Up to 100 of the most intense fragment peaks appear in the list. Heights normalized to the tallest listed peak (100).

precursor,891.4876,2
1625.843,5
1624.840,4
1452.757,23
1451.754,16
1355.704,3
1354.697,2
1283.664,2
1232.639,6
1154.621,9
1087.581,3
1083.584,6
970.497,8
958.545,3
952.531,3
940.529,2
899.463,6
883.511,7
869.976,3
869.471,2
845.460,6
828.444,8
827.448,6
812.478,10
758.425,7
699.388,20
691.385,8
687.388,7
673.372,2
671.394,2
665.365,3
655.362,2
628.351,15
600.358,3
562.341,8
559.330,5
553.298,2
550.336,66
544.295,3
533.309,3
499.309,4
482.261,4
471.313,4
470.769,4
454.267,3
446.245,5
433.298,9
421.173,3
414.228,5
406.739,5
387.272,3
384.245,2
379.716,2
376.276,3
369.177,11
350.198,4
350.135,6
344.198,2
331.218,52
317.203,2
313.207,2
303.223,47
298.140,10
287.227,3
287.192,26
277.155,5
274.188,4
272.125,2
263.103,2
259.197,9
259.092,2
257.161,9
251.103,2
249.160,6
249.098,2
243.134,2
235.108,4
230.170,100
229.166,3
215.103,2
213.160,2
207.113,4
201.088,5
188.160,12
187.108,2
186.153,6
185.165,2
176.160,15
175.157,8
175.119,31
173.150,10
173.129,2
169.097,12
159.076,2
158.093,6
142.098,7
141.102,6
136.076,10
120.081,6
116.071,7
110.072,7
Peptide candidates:
1. [TMT6plex]-TPAEALASFDYIVR [almost certain]
Theoretical neutral mass: 1780.9562 Da
Mass error: +2.5 ppm
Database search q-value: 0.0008
Protein: Prostaglandin E synthase 2 (Ptges2, Q8BWM0)
Order not shown by the fragments: S8-F9
Peak annotations: {"120.081": "imm. F", "136.076": "imm. Y", "141.102": "int(PA-CO)", "158.093": "y1-NH3", "159.076": "int(AS)", "169.097": "int(PA)", "175.119": "y1", "185.165": "int(IV-CO)", "201.088": "int(AE)", "207.113": "int(SF-CO)", "213.160": "int(IV)", "230.170": "cleaved tag", "235.108": "int(SF)", "249.160": "int(YI-CO)", "257.161": "y2-NH3", "263.103": "int(FD)", "272.125": "int(AEA)", "274.188": "y2", "277.155": "int(YI)", "298.140": "int(PAE)", "303.223": "a1", "331.218": "b1", "350.135": "int(SFD)", "369.177": "int(PAEA)", "387.272": "y3", "421.173": "int(ASFD)", "471.313": "a3", "482.261": "int(PAEAL)", "499.309": "b3", "533.309": "y4-NH3", "550.336": "y4", "553.298": "int(PAEALA)", "600.358": "a4", "628.351": "b4", "665.365": "y5", "671.394": "a5", "699.388": "b5", "812.478": "b6", "883.511": "b7", "899.463": "y7", "952.531": "b8-H2O", "970.497": "y8", "1083.584": "y9", "1154.621": "y10", "1232.639": "b10", "1283.664": "y11", "1354.697": "y12", "1355.704": "y12 isotope", "1451.754": "y13", "1452.757": "y13 isotope"}

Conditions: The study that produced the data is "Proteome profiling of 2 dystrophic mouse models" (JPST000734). The sample was sourced from Mus musculus. Cleaved with trypsin. Acquisition: HCD on Q Exactive.